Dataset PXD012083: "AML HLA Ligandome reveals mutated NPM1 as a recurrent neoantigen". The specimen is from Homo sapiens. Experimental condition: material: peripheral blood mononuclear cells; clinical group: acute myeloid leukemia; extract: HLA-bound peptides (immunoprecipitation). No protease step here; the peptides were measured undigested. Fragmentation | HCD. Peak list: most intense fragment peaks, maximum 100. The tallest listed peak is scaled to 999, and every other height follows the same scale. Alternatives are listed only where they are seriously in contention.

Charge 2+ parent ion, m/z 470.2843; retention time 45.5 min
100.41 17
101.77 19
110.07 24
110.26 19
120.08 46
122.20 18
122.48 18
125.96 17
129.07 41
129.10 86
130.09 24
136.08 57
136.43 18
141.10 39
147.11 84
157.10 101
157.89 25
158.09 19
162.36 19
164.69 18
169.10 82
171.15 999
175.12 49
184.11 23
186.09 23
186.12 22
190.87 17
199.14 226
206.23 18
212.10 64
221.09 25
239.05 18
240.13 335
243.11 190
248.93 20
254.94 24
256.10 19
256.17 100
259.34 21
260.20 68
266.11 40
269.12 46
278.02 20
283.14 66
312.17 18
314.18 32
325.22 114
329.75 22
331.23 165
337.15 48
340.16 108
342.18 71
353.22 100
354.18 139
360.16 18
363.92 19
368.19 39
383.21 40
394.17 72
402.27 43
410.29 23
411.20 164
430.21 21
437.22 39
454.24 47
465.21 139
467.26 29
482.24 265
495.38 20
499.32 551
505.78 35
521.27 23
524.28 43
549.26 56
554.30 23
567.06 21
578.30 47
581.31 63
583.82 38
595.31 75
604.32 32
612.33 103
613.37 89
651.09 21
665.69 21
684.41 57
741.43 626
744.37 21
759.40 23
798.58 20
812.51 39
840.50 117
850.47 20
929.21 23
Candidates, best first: {"VVGGQAPKAI": 0.75, "VVGGQPAKAI": 0.15, "other": 0.10}
Measured neutral mass: 938.554 Da
Peak assignments under the best match: 171.15 is a2+; 199.14 is b2+; 243.11 is int(GGQ); 256.17 is b3+; 331.23 is y3+; 342.18 is int(VGGQ); 354.18 is int(GQAP); 499.32 is y5+; 684.41 is y7+; 741.43 is y8+; 840.50 is y9+